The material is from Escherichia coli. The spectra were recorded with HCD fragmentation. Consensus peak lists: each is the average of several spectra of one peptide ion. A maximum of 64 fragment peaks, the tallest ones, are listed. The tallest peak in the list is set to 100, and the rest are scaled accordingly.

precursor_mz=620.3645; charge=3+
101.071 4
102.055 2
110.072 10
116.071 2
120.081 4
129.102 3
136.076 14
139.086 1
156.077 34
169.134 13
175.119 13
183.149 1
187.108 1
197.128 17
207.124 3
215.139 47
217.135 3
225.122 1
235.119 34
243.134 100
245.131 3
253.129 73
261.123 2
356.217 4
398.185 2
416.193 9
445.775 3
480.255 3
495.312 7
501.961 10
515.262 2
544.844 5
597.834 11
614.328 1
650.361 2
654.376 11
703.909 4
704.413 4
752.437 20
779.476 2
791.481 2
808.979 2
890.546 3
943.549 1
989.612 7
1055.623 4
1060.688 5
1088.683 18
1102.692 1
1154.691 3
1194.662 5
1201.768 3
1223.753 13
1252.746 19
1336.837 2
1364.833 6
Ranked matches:
* IEIPVLPLRDVVVYPH (99%)
Explained intensity: 75%
From protein: Lon protease (lon, P0A9M0)
Organism: Escherichia coli
Ion assignments:
y1 156.077
y2 253.129
y3 416.193
y4 515.262
y5 614.328
y10 1194.662
y10 2+ 597.834
y11 2+ 654.376
y12 2+ 703.909
y13 2+ 752.437
y13 3+ 501.961
y14 2+ 808.979
b2 243.134
b3 356.217
y2-H2O 235.119
y3-H2O 398.185
b2-H2O 225.122
a2 215.139
int(PV-CO) 169.134
int(PV) 197.128
int(YP) 261.123
E immonium 102.055
H immonium 110.072
Y immonium 136.076
y12 2+ 13C 704.413